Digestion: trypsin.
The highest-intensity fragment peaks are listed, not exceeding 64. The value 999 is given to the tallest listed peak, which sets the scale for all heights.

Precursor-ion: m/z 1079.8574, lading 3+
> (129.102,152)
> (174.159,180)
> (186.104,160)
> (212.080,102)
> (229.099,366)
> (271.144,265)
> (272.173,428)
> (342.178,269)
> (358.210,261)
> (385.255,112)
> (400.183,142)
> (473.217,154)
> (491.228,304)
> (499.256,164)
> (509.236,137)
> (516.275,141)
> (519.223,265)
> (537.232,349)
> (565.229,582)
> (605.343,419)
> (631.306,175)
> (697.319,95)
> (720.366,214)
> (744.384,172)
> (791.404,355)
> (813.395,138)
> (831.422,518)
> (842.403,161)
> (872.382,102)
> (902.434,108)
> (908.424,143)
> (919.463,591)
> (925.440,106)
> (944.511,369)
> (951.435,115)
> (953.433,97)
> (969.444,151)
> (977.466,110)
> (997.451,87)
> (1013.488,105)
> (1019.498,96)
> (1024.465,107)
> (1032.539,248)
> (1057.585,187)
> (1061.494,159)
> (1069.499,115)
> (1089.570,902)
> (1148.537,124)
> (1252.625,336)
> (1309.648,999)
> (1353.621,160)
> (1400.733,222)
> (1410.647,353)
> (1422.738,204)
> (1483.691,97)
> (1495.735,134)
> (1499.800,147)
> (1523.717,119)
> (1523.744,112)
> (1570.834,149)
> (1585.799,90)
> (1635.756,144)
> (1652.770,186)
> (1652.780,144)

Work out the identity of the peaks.
272.173 = y2, 385.255 = y3, 605.343 = y5, 720.366 = y6, 791.404 = y7, 919.463 = y8, 1032.539 = y9, 1089.570 = y10, 1252.625 = y11, 1309.648 = y12, 1422.738 = y13, 1585.799 = y14, 342.178 = b3, 1353.621 = b11, 1410.647 = b12, 1523.717 = b13, 1652.770 = b14, 908.424 = b15^2, 1483.691 = b26^2, 902.434 = y8-NH3, 697.319 = b12-NH3^2, 1635.756 = b14-NH3, 1495.735 = a13, 473.217 = internal STFH

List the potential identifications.
NNLYSTFHTFQGIEYLGYGIQADGYIPR (99%)

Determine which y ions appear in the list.
y2, y3, y5, y6, y7, y8, y9, y10, y11, y12, y13 and y14.

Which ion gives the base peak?
The signal at m/z 1309.648 is annotated y12: the last 12 residues (GYGIQADGYIPR), charge 1+.

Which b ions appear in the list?
b3, b11, b12, b13, b14, b15 and b26.

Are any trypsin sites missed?
No missed cleavages.